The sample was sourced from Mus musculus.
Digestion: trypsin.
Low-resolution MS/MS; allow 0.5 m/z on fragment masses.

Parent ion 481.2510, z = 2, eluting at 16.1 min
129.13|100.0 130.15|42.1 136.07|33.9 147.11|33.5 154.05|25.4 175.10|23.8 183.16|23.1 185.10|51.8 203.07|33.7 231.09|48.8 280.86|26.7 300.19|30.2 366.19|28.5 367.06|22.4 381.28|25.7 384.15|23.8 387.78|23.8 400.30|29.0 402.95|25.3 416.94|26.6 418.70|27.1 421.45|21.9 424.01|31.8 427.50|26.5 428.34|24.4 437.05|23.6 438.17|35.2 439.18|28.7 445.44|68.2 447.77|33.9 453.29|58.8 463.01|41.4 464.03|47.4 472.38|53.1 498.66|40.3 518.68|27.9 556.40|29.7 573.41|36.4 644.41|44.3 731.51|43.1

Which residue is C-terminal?
Residue: lysine (K).

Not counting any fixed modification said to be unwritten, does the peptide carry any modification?
Negative.

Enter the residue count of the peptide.
It contains 9 residues.

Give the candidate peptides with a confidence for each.
DDSAQGKLK - 99%

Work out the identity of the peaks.
- 147.11: y1 +K
- 445.44: y4 +GKL
- 573.41: y5 +Q
- 644.41: y6 +A
- 731.51: y7 +S
- 366.19: y7++
- 424.01: y8++ +D
- 231.09: b2 +DD
- 129.13: y1-H2O
- 556.40: y5-NH3
- 300.19: b3-H2O
- 203.07: a2
- 472.38: parent-H2O++

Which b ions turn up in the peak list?
b2.